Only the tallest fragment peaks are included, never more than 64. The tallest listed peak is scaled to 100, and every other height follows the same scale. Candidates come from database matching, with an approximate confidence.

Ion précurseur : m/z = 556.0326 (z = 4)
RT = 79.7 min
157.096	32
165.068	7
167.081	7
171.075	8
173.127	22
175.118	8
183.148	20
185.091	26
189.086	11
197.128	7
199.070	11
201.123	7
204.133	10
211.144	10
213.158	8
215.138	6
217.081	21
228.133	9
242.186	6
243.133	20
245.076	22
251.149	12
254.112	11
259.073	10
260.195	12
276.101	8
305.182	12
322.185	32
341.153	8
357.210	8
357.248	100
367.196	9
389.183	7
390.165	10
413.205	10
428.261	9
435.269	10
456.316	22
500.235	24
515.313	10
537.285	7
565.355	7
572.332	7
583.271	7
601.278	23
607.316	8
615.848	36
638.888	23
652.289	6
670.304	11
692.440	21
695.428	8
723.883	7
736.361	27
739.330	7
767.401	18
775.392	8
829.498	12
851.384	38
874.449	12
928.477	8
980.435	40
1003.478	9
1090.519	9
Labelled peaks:
260.195,y2 +IK
357.248,y3 +P
456.316,y4 +V
692.440,y6 +HV
829.498,y7 +H
515.313,y9(2+) +SL
572.332,y10(2+) +N
615.848,y11(2+) +S
723.883,y13(2+) +SE
767.401,y14(2+) +S
185.091,b2 +SP
500.235,b5 +SID
601.278,b6 +T
242.186,y2-H2O
167.081,b2-H2O
254.112,b3-H2O
367.196,b4-H2O
583.271,b6-H2O
670.304,b7-H2O
157.096,a2
171.075,TS-H2O internal
173.127,SI-CO internal
183.148,PI-CO internal
189.086,TS internal
197.128,VP internal
199.070,DT-H2O internal
201.123,SI internal
211.144,PI internal
217.081,DT internal
251.149,LH internal
Best hit: SPSIDTSSSESNSLHHVVPIK
ID confidence: 99%
Molecular formula: C94H153N27O35
Monoisotopic mass: 2220.1022 Da
Precursor mass error: -0.4 ppm
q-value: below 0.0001
Neutral mass: 2220.101 Da

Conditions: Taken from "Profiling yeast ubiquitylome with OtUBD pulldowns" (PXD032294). Material from Saccharomyces cerevisiae was analysed. Digestion of the proteins employed trypsin. The instrument was Q Exactive.